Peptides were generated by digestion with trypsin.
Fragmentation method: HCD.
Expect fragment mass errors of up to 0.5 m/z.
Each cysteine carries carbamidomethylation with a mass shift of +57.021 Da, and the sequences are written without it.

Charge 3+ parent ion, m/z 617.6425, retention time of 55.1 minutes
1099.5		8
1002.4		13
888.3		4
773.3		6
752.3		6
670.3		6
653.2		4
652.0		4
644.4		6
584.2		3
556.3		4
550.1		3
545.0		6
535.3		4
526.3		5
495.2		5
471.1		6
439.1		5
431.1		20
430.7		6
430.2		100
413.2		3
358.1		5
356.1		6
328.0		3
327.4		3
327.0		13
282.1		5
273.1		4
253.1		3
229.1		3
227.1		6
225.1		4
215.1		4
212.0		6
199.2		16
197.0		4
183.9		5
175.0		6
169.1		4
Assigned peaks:
y1+: 175.0
y4+: 430.2
y5+: 545.0
y5++: 273.1
y6+: 644.4
y7+: 773.3
y8+: 888.3
y9+: 1002.4
y10+: 1099.5
y10++: 550.1
b2+: 227.1
b3+: 356.1
b5+: 584.2
b7+: 752.3
a2+: 199.2
a5+: 556.3
Interpretation: LLELDPAPNDEVDPGTR
Probability correct: 99%
Other candidates: none
Monoisotopic mass: 1849.9058 Da
Intensity explained: 60%
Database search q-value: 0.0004
Order not shown by the fragments: L4-D5, P6-A7, P14-T16